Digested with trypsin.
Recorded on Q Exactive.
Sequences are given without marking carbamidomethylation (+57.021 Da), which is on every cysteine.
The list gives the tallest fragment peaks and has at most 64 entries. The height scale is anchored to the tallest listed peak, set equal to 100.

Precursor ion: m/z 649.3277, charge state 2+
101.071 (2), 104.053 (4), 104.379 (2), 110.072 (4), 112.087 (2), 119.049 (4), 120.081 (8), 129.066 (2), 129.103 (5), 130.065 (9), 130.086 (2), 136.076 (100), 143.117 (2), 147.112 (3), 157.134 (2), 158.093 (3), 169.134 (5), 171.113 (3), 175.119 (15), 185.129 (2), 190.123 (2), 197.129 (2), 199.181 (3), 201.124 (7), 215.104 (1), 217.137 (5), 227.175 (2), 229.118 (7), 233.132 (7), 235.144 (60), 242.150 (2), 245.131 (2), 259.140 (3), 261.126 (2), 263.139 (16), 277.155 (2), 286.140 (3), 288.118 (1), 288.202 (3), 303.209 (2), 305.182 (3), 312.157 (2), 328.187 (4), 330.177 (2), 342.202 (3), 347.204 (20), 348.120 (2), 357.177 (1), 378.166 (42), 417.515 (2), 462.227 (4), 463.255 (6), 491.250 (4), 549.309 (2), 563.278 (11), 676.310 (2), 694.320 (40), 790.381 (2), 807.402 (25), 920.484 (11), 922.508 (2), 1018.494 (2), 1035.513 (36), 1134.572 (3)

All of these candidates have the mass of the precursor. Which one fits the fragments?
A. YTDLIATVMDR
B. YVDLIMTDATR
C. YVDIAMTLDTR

Selected: B, YVDLIMTDATR. Ion types: b and y; matched: 2 for A, 12 for B and 8 for C.

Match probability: 99%
Fragment assignments: {"immonium Y": 136.08, "a2": 235.14, "b3": 378.17, "y6": 694.32, "y9": 1035.51, "y7": 807.40, "y3": 347.20, "b2": 263.14, "y1": 175.12, "y8": 920.48, "y5": 563.28, "internal DL": 229.12, "internal DL-CO": 201.12, "a4": 463.26, "y4": 462.23, "immonium M": 104.05, "internal VDL": 328.19, "b4": 491.25, "internal LI-CO": 199.18, "internal DLI": 342.20, "y10": 1134.57, "y1-NH3": 158.09, "y2-NH3": 259.14, "internal LI": 227.18, "y3-NH3": 330.18, "y9-NH3": 1018.49, "y7-NH3": 790.38, "b2-H2O": 245.13, "immonium R-NH3": 112.09, "internal MTD": 348.12, "y6-H2O": 676.31, "internal TDA": 288.12, "internal VD": 215.10}